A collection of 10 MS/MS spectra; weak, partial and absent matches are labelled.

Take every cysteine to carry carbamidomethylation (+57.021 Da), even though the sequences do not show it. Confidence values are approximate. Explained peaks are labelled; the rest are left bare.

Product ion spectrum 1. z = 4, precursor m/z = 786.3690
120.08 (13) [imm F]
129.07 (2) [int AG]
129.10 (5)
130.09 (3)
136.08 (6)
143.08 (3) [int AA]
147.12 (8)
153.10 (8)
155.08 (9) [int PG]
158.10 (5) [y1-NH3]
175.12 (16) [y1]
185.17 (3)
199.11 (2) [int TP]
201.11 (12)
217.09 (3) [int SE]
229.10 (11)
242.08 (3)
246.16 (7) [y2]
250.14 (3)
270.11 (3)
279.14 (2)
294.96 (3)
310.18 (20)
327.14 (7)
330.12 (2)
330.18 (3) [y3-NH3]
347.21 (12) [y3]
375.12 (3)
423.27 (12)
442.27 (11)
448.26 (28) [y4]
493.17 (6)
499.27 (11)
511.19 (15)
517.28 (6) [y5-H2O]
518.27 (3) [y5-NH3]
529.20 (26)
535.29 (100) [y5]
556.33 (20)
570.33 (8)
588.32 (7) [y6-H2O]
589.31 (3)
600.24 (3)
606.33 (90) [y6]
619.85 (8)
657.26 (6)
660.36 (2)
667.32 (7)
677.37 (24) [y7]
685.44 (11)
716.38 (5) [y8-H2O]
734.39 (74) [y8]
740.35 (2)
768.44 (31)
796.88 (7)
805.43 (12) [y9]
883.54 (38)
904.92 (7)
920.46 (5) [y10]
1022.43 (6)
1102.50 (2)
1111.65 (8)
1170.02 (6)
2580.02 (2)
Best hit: VTPFTSGDKIGCFALSEPGNGSDAGAASTTAR
ID confidence: probable
Chemical formula: C132H208N38O49S; Calculated mass: 3141.4673 Da; Share of listed intensity explained: 54%

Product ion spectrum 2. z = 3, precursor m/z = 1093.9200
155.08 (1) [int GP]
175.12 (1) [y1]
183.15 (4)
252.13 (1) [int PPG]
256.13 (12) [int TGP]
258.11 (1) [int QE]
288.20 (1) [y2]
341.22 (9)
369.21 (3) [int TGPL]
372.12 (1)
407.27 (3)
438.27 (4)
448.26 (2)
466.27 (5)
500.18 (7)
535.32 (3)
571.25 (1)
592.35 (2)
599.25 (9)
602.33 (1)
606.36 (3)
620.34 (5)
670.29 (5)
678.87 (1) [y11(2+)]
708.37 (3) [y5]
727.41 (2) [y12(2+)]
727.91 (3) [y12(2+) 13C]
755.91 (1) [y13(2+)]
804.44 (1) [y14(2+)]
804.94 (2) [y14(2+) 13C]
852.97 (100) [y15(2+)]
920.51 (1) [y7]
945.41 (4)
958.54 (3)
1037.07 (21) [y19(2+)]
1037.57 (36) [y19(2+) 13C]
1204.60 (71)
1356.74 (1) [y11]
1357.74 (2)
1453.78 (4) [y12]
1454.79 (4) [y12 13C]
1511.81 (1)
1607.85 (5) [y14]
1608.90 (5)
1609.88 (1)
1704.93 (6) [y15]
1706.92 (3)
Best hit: AICGAISTYNRTGPLPPGPPPEIVIYQELR
ID confidence: probable
Chemical formula: C148H235N39O43S; Calculated mass: 3278.7122 Da; Share of listed intensity explained: 58%

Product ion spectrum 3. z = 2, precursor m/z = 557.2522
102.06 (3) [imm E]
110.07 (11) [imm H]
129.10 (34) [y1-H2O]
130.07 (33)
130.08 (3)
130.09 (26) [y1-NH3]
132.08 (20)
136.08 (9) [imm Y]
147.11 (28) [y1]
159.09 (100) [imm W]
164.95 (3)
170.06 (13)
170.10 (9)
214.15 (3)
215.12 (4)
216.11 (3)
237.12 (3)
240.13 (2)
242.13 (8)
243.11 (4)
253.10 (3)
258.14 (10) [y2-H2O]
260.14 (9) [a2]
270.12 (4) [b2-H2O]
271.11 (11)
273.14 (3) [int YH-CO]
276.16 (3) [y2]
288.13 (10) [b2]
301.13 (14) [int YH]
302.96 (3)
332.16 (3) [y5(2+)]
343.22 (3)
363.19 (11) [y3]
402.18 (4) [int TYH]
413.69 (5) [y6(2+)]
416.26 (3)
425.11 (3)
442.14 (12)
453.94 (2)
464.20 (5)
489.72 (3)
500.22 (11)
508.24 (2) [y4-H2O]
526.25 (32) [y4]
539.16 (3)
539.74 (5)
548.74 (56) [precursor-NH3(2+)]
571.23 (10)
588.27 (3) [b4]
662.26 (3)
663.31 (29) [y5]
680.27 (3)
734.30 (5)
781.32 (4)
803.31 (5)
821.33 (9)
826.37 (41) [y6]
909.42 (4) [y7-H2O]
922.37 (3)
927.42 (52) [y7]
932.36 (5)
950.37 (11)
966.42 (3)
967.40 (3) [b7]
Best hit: WTYHYSEK
ID confidence: confident
Chemical formula: C53H68N12O15; Calculated mass: 1112.4927 Da; Share of listed intensity explained: 69%

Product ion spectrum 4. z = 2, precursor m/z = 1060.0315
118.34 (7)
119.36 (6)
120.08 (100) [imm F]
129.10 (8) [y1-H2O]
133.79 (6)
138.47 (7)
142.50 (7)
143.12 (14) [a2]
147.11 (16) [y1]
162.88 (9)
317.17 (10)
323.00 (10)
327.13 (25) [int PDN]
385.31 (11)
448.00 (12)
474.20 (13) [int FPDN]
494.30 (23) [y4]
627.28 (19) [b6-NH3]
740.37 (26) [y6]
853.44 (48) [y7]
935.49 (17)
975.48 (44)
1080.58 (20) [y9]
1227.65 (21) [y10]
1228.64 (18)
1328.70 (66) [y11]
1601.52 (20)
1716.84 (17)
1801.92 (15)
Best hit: GIFPDNFTFNLLMDSFIK
ID confidence: probable
Chemical formula: C101H147N21O27S; Calculated mass: 2118.0496 Da; Share of listed intensity explained: 65%

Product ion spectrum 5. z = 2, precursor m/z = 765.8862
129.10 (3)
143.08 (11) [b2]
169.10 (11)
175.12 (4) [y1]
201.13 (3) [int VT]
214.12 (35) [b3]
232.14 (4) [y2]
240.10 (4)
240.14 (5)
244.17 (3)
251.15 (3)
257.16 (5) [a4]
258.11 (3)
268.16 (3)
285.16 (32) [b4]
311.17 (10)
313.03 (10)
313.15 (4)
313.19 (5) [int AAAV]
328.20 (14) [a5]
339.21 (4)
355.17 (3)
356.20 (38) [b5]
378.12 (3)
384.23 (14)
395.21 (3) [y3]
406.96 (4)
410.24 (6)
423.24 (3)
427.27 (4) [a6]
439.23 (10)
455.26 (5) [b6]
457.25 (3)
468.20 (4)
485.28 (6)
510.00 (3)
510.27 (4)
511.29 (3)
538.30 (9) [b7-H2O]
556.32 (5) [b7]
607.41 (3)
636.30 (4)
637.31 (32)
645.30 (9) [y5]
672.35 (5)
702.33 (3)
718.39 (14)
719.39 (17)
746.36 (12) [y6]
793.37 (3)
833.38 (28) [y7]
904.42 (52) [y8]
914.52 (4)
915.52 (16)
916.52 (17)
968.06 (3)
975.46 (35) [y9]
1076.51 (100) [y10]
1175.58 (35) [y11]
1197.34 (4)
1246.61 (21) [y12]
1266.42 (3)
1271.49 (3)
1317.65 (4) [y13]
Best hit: AAAAAVTAASTSYYGR
ID confidence: confident
Chemical formula: C66H103N19O23; Calculated mass: 1529.7474 Da; Share of listed intensity explained: 65%

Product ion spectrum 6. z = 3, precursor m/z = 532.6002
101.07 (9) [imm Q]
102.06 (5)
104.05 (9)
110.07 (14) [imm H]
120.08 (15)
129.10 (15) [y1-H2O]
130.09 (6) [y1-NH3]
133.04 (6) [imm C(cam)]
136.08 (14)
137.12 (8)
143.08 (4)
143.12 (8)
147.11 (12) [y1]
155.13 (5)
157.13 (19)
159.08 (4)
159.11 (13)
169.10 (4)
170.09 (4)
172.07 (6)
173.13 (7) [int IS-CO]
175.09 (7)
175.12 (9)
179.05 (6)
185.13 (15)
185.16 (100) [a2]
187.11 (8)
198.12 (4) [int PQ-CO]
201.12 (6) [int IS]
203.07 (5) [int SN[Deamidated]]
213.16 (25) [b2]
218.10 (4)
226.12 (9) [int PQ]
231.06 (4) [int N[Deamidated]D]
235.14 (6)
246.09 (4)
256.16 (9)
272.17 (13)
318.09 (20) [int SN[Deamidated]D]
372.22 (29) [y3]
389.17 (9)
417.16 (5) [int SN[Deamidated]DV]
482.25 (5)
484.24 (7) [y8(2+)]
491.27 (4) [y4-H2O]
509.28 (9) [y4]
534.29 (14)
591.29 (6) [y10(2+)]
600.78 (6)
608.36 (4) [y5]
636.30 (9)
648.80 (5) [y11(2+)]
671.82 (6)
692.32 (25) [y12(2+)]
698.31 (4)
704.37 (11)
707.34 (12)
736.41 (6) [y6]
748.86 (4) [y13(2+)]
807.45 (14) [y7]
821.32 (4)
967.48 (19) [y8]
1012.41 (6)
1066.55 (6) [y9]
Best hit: VISN[Deamidated]DVCAQVHPQK
ID confidence: confident
Chemical formula: C67H110N20O23S; Calculated mass: 1594.7773 Da; Share of listed intensity explained: 57%

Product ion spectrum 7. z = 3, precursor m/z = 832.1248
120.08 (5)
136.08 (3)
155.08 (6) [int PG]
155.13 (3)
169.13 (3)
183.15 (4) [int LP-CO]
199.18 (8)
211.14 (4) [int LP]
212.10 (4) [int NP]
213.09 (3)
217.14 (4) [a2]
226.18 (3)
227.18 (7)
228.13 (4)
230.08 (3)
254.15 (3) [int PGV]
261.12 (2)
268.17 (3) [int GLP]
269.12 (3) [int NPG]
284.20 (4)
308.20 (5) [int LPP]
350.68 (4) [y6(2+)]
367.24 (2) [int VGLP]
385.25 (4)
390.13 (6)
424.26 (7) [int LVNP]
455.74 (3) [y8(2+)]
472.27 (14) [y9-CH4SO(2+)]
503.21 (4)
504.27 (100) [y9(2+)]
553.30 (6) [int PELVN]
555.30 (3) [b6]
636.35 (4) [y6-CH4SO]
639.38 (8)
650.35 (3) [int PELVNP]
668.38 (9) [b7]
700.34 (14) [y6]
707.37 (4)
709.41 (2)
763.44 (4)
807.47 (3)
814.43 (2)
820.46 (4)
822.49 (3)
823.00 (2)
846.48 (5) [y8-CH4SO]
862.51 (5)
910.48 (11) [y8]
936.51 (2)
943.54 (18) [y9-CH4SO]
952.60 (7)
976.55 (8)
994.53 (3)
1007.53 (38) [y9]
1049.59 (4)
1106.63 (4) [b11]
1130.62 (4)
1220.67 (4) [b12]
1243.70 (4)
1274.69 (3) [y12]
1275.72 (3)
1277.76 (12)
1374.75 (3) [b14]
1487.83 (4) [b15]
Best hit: IMPGVGLPELVNPGLPPLPSM[Oxidation]PPR
ID confidence: probable
Chemical formula: C114H188N28O30S2; Calculated mass: 2493.3488 Da; Share of listed intensity explained: 67%

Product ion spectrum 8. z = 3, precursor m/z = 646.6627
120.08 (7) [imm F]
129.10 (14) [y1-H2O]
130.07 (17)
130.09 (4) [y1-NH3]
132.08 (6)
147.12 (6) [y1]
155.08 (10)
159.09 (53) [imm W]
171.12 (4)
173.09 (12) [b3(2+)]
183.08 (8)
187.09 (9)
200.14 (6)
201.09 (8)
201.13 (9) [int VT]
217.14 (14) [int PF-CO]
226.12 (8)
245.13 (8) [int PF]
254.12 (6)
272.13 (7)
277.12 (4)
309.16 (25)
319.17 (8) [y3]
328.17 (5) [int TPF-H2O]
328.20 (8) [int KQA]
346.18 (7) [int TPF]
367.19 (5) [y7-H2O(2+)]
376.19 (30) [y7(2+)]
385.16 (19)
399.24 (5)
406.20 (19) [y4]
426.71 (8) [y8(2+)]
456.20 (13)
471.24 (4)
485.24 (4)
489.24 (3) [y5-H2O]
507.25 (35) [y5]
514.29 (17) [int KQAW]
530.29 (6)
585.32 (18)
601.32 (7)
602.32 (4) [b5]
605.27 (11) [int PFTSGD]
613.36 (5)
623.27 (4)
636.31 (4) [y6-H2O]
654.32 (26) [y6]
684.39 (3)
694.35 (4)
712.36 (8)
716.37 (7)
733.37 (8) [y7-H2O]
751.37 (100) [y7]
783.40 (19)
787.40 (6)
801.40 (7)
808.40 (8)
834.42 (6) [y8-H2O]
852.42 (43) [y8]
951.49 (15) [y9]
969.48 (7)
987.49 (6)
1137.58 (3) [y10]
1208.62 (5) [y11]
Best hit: SKEQ[Deamidated]KQAWVTPFTSGDK
ID confidence: possible
Competing matches: SKEQKQAWVTPFTSGDK isolated at M+1 - unlikely; SKEQKQ[Deamidated]AWVTPFTSGDK - unlikely

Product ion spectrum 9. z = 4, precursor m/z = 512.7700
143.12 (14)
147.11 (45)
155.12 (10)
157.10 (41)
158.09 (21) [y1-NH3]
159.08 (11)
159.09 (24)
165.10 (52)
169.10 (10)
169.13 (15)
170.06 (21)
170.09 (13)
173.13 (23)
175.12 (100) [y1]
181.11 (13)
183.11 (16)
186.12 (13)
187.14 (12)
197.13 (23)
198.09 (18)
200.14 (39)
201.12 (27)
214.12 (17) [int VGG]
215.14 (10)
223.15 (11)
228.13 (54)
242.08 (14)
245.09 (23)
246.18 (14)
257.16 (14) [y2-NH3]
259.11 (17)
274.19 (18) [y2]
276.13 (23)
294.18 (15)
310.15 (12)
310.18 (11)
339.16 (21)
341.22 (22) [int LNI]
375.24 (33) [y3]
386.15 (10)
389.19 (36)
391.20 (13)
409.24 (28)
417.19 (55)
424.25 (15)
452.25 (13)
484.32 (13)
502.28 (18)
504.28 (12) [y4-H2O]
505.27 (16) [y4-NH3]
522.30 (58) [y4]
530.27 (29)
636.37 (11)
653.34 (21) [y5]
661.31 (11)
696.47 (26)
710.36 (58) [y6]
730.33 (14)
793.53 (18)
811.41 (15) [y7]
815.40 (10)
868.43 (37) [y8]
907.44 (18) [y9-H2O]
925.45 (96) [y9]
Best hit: [Acetyl]-PMVSALNIRVGGTGMFTVR
ID confidence: probable
Chemical formula: C89H150N26O25S2; Calculated mass: 2047.0707 Da; Share of listed intensity explained: 36%

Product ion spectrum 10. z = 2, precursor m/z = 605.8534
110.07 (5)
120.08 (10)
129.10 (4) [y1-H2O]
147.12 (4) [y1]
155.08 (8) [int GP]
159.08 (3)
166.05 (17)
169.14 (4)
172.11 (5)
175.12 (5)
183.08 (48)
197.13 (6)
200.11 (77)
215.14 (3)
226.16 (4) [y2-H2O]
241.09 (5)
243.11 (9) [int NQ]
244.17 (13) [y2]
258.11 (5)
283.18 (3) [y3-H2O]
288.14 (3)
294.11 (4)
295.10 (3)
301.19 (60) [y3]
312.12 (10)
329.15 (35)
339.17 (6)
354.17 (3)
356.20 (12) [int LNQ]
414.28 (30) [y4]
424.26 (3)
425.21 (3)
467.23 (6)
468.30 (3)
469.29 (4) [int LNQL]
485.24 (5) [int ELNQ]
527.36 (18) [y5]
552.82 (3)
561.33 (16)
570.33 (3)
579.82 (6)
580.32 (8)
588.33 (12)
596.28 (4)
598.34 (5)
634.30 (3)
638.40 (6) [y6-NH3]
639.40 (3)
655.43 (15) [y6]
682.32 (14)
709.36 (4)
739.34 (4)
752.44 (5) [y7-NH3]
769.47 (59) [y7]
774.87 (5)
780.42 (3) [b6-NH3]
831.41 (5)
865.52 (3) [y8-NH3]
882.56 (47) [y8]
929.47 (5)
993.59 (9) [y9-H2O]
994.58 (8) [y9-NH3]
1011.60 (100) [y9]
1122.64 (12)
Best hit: [Carbamyl]-RELNQLLGPK
ID confidence: confident
Chemical formula: C52H91N17O16; Calculated mass: 1209.6830 Da; Share of listed intensity explained: 53%

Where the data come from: The sample material stems from Homo sapiens. The experiment used HCD for fragmentation.